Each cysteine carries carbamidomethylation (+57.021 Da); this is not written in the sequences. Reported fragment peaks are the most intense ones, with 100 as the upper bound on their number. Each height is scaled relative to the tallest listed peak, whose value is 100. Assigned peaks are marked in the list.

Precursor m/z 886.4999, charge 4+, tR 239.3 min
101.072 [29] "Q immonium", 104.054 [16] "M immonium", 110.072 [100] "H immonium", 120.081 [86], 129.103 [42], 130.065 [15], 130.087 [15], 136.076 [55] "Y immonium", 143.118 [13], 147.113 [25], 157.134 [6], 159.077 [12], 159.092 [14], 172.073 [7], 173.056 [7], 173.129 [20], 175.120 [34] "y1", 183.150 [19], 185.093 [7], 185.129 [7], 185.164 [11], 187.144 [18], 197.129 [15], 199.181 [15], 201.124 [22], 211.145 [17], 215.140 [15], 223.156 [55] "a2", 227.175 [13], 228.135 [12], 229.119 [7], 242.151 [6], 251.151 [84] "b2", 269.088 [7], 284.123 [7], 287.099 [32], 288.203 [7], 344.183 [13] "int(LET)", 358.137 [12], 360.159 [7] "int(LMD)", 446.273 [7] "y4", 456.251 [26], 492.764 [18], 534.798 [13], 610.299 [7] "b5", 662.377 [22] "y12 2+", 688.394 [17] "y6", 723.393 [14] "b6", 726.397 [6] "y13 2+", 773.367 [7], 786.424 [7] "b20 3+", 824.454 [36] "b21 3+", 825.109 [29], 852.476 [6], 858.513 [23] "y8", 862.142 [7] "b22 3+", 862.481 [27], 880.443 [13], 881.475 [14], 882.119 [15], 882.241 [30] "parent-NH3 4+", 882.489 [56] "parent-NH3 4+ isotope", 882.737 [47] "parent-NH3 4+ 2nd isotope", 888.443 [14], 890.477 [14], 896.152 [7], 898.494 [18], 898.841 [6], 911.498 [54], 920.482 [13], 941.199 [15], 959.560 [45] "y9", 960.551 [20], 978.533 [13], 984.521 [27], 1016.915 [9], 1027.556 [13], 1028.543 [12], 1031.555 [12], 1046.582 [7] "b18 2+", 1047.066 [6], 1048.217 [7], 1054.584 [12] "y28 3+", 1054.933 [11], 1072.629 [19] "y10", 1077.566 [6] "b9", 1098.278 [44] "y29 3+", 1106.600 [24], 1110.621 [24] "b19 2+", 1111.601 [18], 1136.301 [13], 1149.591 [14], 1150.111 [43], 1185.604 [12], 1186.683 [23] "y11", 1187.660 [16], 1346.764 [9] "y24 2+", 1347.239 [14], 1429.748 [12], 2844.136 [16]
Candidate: HLMDLLKPELVRPATTLYQHNLTGILETAVR (confidence 99%)
PTMs: none | Monoisotopic mass: 3541.9443 Da | Error: +7.4 ppm | Intensity explained: 43% | Neutral mass: 3541.970 Da | Order taken from the database: H1-L2, D4-L5, P8-E9, L10-Y18, G24-I25, L26-E27, T28-V30

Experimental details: The sample was sourced from Homo sapiens. Sample details: material: cell line; strain: TOV112D. For digestion, trypsin was used. Acquired with HCD fragmentation.